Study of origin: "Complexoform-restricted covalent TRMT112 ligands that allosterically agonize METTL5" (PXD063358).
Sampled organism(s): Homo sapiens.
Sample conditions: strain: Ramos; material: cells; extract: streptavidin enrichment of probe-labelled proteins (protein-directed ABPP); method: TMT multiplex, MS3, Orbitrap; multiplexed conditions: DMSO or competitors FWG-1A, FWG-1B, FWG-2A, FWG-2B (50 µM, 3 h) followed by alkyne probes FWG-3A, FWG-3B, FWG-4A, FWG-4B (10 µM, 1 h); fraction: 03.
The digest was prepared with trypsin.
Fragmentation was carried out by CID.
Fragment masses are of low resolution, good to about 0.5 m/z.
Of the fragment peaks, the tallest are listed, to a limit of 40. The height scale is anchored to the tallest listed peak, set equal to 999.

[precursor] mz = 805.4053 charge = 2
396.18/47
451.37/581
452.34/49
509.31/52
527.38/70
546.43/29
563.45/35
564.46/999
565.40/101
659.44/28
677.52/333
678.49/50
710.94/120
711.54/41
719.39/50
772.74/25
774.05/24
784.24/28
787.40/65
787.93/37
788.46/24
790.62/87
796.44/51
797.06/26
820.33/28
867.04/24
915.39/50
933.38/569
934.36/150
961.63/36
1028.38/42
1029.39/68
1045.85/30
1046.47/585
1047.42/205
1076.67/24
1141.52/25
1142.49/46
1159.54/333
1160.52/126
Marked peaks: 451.37 -> y_1 | 452.34 -> y_1 13C | 546.43 -> y_2-H2O | 564.46 -> y_2 | 565.40 -> y_2 13C | 659.44 -> y_3-H2O | 677.52 -> y_3 | 678.49 -> y_3 13C | 710.94 -> y_11++ | 790.62 -> y_4 | 796.44 -> parent-H2O++ | 820.33 -> b_8 | 915.39 -> b_9-H2O | 933.38 -> b_9 | 934.36 -> b_9 13C | 961.63 -> y_6 | 1028.38 -> b_10-H2O | 1029.39 -> b_10-NH3 | 1046.47 -> b_10 | 1047.42 -> b_10 13C | 1076.67 -> y_7 | 1141.52 -> b_11-H2O | 1142.49 -> b_11-NH3 | 1159.54 -> b_11 | 1160.52 -> b_11 13C
Candidate: (ac)-M(ox)DGGDDGNLIIK(tmtpro)
Conf.: high, 99%
Chemical formula: C61[13C]7H113N15[15N]2O25S
Mass error: -1.8 ppm
Share of listed intensity explained: 89%
Taxon: Homo sapiens
Precursor neutral mass: 1608.796 Da